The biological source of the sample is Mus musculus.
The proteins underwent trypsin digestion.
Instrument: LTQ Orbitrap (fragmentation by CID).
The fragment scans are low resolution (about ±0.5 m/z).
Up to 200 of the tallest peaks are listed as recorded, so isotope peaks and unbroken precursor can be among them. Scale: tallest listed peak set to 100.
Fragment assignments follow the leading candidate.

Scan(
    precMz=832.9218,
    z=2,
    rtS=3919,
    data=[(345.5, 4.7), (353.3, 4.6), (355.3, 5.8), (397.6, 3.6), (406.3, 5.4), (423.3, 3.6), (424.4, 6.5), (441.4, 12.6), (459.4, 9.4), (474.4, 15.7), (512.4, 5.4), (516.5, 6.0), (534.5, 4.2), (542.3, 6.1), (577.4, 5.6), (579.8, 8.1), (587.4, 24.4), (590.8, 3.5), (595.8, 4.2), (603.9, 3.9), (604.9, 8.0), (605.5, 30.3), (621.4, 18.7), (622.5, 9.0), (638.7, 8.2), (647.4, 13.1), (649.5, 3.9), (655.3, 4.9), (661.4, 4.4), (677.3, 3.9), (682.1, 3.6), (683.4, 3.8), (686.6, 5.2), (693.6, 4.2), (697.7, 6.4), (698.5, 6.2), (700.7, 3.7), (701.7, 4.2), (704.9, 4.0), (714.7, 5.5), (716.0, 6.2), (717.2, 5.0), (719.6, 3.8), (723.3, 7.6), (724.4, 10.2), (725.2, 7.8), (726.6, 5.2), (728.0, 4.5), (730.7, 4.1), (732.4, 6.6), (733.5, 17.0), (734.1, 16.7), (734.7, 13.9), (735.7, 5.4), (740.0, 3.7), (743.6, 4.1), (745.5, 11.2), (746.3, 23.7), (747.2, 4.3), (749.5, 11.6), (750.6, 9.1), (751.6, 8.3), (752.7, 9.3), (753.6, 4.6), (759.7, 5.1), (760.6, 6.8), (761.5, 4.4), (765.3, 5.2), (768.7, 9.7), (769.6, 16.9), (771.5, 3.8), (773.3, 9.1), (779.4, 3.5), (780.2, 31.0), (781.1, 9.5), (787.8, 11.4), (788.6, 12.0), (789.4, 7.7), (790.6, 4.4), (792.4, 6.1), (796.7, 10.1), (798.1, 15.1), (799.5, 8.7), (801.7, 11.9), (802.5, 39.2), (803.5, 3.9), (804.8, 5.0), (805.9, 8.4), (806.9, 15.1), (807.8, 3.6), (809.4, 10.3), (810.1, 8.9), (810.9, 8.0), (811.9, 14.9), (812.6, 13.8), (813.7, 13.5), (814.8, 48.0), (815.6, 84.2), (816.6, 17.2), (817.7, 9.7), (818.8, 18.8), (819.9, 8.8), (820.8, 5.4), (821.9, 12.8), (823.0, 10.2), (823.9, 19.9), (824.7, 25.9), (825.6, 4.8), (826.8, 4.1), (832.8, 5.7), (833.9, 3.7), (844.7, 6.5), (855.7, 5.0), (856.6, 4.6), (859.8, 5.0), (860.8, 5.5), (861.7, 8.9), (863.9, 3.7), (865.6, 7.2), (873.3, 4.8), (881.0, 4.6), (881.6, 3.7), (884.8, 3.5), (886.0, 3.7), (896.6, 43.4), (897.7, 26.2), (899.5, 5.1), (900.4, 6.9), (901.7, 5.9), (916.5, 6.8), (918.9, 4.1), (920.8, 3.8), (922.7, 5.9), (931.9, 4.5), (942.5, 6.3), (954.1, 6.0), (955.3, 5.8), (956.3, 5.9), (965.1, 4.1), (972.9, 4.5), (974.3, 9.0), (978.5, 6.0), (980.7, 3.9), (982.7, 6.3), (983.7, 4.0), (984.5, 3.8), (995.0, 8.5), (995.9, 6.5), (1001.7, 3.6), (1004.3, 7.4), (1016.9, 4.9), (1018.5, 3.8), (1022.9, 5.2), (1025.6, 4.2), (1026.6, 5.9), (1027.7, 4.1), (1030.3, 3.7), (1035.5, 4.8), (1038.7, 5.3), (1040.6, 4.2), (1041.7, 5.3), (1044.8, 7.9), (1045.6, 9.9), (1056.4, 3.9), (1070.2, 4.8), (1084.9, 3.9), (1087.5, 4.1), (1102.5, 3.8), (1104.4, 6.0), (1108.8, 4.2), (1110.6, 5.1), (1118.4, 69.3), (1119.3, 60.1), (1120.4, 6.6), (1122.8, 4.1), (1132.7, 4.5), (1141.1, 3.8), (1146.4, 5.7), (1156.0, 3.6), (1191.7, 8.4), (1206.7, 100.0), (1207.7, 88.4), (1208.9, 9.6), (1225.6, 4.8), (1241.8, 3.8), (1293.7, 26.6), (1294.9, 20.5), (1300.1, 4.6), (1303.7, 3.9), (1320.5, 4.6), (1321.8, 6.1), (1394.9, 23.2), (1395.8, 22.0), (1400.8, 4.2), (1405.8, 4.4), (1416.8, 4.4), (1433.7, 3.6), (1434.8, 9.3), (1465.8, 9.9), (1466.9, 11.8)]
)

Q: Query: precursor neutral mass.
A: 1663.829 Da, the result of (m/z minus 1.00728) times 2.

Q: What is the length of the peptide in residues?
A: 15 residues.

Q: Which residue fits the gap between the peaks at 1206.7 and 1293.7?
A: The spacing of 87.0 matches serine (S), whose residue mass is 87.0.

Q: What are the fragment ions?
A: y_4 = 474.4, y_5 = 621.4, y_6 = 749.5, y_7 = 896.6, y_10 = 1206.7, y_11 = 1293.7, y_11²⁺ = 647.4, y_12 = 1394.9, y_13 = 1465.8, y_13²⁺ = 733.5, b_5 = 459.4, b_8 = 769.6, b_9 = 916.5, b_10 = 1044.8, b_11 = 1191.7, b_4-NH3 = 355.3, b_5-H2O = 441.4, b_10-H2O = 1026.6, b_12-NH3 = 1303.7, b_13-NH3 = 1416.8, p-H2O²⁺ = 823.9, y_5 iso1 = 622.5, y_7 iso1 = 897.7, y_10 iso1 = 1207.7, y_11 iso1 = 1294.9, y_12 iso1 = 1395.8

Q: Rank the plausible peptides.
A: {"AQATSPNVFQFELGR": "almost certain, 99%"}

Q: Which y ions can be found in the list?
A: y4, y5, y6, y7, y10, y11, y12 and y13.

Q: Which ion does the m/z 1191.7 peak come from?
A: The peak at m/z 1191.7 belongs to b_11, i.e. the first 11 residues (AQATSPNVFQF), charge 1+.

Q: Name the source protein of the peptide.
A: Ryanodine receptor 2 (Ryr2, E9Q401), residues 1546 to 1560.

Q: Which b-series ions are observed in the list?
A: b5, b8, b9, b10 and b11.